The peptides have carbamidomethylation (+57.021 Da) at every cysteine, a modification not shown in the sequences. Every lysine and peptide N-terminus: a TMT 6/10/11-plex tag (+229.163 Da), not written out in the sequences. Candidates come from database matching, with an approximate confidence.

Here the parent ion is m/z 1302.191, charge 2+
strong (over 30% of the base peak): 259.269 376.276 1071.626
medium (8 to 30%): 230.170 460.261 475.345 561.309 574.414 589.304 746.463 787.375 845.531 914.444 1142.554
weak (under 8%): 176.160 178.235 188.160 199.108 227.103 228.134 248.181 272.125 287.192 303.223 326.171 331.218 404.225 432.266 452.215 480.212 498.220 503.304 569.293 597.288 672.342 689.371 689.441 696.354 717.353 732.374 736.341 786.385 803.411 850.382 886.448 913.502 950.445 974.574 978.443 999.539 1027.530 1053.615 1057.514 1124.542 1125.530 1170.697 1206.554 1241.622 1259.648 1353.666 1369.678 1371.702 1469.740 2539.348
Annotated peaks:
* 376.276 = y1+ +K
* 475.345 = y2+ +V
* 574.414 = y3+ +V
* 689.441 = y4+ +D
* 746.463 = y5+ +G
* 845.531 = y6+ +V
* 974.574 = y7+ +E
* 1071.626 = y8+ +P
* 1170.697 = y9+ +V
* 331.218 = b1+ +T
* 460.261 = b2+ +E
* 589.304 = b3+ +E
* 736.341 = b4+ +M(ox)
* 850.382 = b5+ +N
* 978.443 = b6+ +Q
* 1206.554 = b8+ +ID
* 1053.615 = y8-H2O+
* 672.342 = b4-CH4SO+
* 786.385 = b5-CH4SO+
* 914.444 = b6-CH4SO+
* 1027.530 = b7-CH4SO+
* 1142.554 = b8-CH4SO+
* 1241.622 = b9-CH4SO+
* 1369.678 = b10-CH4SO+
* 303.223 = a1+
* 432.266 = a2+
* 561.309 = a3+
* 950.445 = a6+
* 199.108 = PE-CO internal
* 227.103 = PE internal
* 228.134 = VQ internal
* 272.125 = VGD internal
* 326.171 = VPE internal
* 498.220 = PEVGD internal
* 597.288 = PEVGDV internal
* 230.170 = cleaved tag
Leading candidate: TEEM(ox)NQIDVQVPEVGDVVK
Probability: 0.99
PTMs: oxidation on M4; Monoisotopic mass: 2602.3566 Da; Share of listed intensity explained: 67%; Measured neutral mass: 2602.367 Da; Order not shown by the fragments: I7-D8, V9-Q10

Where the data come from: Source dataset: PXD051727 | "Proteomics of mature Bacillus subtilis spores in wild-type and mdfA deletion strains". Sampled organism(s): Bacillus subtilis PY79. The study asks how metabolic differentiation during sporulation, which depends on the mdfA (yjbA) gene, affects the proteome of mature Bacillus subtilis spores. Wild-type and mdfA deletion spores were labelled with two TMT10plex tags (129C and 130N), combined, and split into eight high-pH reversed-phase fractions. Conditions of this sample: strain: PY79; material: mature spores; extract: high pH reversed-phase peptide fraction; fraction: 2. The proteins were cleaved with trypsin. The mass spectrometer was Orbitrap Fusion.